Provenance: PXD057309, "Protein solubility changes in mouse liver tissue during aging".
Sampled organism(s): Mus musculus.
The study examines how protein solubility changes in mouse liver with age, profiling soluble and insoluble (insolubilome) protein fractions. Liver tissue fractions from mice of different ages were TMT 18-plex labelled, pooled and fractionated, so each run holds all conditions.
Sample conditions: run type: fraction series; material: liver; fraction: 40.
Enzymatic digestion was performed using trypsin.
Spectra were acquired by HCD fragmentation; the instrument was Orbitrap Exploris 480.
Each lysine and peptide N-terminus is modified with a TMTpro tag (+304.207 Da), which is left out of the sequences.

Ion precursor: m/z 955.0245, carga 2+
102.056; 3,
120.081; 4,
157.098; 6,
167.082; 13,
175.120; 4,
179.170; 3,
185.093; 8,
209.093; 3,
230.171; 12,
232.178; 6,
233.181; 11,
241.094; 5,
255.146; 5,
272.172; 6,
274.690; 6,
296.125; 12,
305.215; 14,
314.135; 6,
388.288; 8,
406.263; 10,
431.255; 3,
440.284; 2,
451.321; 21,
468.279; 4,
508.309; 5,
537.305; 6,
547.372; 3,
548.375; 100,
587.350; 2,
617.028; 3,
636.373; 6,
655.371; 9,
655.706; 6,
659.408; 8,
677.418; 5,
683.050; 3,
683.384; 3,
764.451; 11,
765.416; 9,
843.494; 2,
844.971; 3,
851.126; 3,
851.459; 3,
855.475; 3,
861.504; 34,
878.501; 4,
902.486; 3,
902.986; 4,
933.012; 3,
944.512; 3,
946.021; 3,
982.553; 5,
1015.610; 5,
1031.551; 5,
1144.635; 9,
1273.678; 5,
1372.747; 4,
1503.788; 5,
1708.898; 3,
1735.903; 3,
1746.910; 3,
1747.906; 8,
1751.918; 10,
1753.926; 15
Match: TMVELSQTQTLTPR
Assignment confidence: 99%
Mods: only the fixed ones; Molecular formula: C75[13C]7H142N20[15N]2O27S; Monoisotopic mass: 1908.0311 Da; Error: +1.8 ppm; Backbone bonds with an ion: 9 of 13; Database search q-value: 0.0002; Taxon: Mus musculus; Measured neutral mass: 1908.034 Da; Order taken from the database: Q7-Q9, T10-T12
Assignments: 305.215 [intact tag]; 406.263 [b1]; 1144.635 [y10]; 765.416 [b4]; 537.305 [b2]; 272.172 [y2]; 636.373 [b3]; 1273.678 [y11]; 255.146 [y2-NH3]; 1031.551 [y9]; 1503.788 [y13]; 878.501 [b5]; 175.120 [y1]; 1372.747 [y12]; 944.512 [y8]; 102.056 [immonium E]; 946.021 [p-H2O++]; 587.350 [y5]